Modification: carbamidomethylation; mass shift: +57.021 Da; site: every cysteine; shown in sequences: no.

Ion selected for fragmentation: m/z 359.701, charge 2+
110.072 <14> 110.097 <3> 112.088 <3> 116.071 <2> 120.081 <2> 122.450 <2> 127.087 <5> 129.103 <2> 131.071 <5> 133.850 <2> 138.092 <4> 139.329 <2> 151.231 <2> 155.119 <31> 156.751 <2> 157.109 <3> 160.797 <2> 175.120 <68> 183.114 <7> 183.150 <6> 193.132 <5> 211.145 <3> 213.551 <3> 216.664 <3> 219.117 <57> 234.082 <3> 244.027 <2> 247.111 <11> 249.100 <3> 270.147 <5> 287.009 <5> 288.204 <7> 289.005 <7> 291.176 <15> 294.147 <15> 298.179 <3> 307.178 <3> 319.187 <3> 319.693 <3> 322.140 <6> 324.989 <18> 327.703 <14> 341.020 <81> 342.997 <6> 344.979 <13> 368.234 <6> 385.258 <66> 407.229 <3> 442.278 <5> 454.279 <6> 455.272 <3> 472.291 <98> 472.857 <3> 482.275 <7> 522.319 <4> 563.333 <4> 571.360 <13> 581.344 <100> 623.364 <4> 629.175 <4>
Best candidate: M(+15.99)VSPLR (confident, 99%)
Mods: oxidation on M1; Formula: C30H55N9O9S; Share of listed intensity explained: 48%; Backbone bonds with an ion: 5 of 5; Source protein: CREB-regulated transcription coactivator 2 (CRTC2, Q53ET0); Residues: 114-119; Protein's organism: Homo sapiens; Stretches of unproven order: none
Peak annotations:
175.120: y1
288.204: y2
385.258: y3
472.291: y4
571.360: y5
247.111: b2
157.109: y1-H2O
368.234: y3-NH3
454.279: y4-H2O
183.114: b2-CH4SO
270.147: b3-CH4SO
219.117: a2
327.703: p-CH4SO(2+)
183.150: int. PL-CO
211.145: int. PL
298.179: int. SPL
112.088: immonium R-NH3

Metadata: Species: Homo sapiens. Proteins were cut into peptides with trypsin. Peptide fragmentation: HCD.